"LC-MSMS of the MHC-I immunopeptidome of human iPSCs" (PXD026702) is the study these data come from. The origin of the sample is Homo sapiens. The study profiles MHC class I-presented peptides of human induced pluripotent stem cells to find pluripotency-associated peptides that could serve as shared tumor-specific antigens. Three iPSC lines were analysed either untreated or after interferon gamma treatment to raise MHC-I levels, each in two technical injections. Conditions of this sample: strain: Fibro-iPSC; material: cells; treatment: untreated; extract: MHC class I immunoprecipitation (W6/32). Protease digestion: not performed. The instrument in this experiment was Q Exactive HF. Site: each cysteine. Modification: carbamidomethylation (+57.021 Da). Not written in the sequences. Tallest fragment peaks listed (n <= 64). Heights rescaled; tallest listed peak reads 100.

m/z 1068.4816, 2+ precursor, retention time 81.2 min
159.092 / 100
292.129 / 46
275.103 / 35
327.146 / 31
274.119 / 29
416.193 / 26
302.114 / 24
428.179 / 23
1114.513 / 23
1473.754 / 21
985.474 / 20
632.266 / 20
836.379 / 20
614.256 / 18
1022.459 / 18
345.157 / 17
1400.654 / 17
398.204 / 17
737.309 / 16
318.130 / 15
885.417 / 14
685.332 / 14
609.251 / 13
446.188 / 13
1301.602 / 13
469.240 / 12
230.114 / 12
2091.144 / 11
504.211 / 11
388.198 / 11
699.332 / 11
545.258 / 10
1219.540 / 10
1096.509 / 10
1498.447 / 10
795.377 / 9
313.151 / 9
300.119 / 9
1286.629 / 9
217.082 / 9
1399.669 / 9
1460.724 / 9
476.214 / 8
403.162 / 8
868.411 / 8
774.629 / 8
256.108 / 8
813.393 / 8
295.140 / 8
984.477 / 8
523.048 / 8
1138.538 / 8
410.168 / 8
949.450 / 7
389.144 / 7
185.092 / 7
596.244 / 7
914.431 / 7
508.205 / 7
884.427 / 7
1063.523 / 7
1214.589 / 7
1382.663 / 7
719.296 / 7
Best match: WSAAPTAQATEWVGATTDWS
Match confidence: highly likely, 90%
Mods: none; Elemental formula: C96H134N24O32; Monoisotopic mass: 2134.9596 Da; Mass error: -5.1 ppm; Explained intensity: 61%; Bond coverage: 13 of 19; Precursor neutral mass: 2134.949 Da
Marked peaks:
159.092 / 100 "W immonium"
292.129 / 46 "y2"
275.103 / 35 "unknown"
327.146 / 31 "b3-H2O"
274.119 / 29 "b2"
416.193 / 26 "b4"
302.114 / 24 "DW internal"
428.179 / 23 "unknown"
1114.513 / 23 "b11"
1473.754 / 21 "unknown"
985.474 / 20 "b10"
632.266 / 20 "unknown"
836.379 / 20 "y8"
614.256 / 18 "unknown"
1022.459 / 18 "y9"
345.157 / 17 "b3"
1400.654 / 17 "unknown"
398.204 / 17 "PTAQ internal"
737.309 / 16 "y7"
318.130 / 15 "TTD internal"
885.417 / 14 "unknown"
685.332 / 14 "b7"
609.251 / 13 "y5"
446.188 / 13 "unknown"
1301.602 / 13 "unknown"
469.240 / 12 "PTAQA internal"
230.114 / 12 "SAA internal"
2091.144 / 11 "unknown"
504.211 / 11 "TTDW internal"
388.198 / 11 "a4"
699.332 / 11 "unknown"
545.258 / 10 "unknown"
1219.540 / 10 "unknown"
1096.509 / 10 "b11-H2O"
1498.447 / 10 "unknown"
795.377 / 9 "b8-H2O"
313.151 / 9 "unknown"
300.119 / 9 "TTD-H2O internal"
1286.629 / 9 "unknown"
217.082 / 9 "TD internal"
1399.669 / 9 "b13"
1460.724 / 9 "unknown"
476.214 / 8 "unknown"
403.162 / 8 "TDW internal"
868.411 / 8 "unknown"
774.629 / 8 "unknown"
256.108 / 8 "b2-H2O"
813.393 / 8 "b8"
295.140 / 8 "unknown"
984.477 / 8 "unknown"
523.048 / 8 "unknown"
1138.538 / 8 "unknown"
410.168 / 8 "unknown"
949.450 / 7 "unknown"
389.144 / 7 "y3-H2O"
185.092 / 7 "unknown"
596.244 / 7 "unknown"
914.431 / 7 "unknown"
508.205 / 7 "y4"
884.427 / 7 "b9"
1063.523 / 7 "unknown"
1214.589 / 7 "unknown"
1382.663 / 7 "unknown"
719.296 / 7 "y7-H2O"